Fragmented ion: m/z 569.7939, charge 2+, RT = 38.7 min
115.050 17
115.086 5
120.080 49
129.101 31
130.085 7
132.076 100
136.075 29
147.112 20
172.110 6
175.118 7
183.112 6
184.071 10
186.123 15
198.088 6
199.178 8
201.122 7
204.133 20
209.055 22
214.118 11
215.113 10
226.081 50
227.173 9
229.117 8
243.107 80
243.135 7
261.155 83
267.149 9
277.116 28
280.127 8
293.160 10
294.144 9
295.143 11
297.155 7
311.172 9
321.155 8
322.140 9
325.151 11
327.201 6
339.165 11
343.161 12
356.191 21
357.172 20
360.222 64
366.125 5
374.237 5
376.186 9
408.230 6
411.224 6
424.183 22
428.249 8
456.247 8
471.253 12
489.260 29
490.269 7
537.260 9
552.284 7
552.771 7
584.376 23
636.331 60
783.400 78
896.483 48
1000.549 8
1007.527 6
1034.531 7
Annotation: 115.05 (internal GG); 120.08 (F immonium); 129.10 (y1-18); 130.09 (y1-17); 147.11 (y1); 186.12 (y2-18); 201.12 (internal EV-28); 204.13 (y2); 214.12 (internal VGG); 215.11 (a2); 226.08 (b2-17); 229.12 (internal EV); 243.11 (b2); 261.16 (y3); 267.15 (internal FF-28); 277.12 (internal FE); 295.14 (internal FF); 339.17 (b3-17); 343.16 (internal EVGG); 356.19 (b3); 360.22 (y4); 376.19 (internal FEV); 424.18 (internal FFE); 471.25 (y5-18); 489.26 (y5); 636.33 (y6); 783.40 (y7); 896.48 (y8)
Leading candidate: NQLFFEVGGK 99%
PTMs: none
Elemental formula: C53H79N13O15
Mass error: -7.6 ppm
Intensity explained: 66%
Backbone bonds with an ion: 8 of 9
Residues the ladder does not order: N1-Q2

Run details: Peptides were generated by digestion with trypsin. Measured on Orbitrap Exploris 480 (HCD).